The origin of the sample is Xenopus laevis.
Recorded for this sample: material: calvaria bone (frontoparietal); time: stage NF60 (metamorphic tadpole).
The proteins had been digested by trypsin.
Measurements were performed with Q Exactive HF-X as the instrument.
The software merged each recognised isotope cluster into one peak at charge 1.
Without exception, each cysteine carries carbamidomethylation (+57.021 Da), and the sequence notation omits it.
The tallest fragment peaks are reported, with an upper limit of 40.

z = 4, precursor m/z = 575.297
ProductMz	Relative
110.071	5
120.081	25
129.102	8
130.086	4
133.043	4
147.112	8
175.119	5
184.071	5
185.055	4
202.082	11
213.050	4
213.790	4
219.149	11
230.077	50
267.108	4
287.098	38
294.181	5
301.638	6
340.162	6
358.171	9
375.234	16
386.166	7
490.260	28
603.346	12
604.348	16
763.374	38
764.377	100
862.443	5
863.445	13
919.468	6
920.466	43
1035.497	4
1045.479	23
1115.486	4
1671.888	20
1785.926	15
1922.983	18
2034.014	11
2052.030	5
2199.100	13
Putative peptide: VFEHNPVRPKPEETCALFK [90%]
Modified residues: only the fixed ones
Calculated monoisotopic mass: 2297.1627 Da
Explained intensity: 29%
Bond coverage: 8 of 18
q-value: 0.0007
Neutral mass: 2297.159 Da
Labelled peaks:
b8++: 490.26
immonium F: 120.08
y14: 1671.89
y16: 1922.98
y15: 1785.93
y18: 2199.10
a2: 219.15
y17-H2O: 2034.01
y1-H2O: 129.10
y1: 147.11
y17: 2052.03
y2: 294.18
immonium H: 110.07
immonium C(cam): 133.04
y1-NH3: 130.09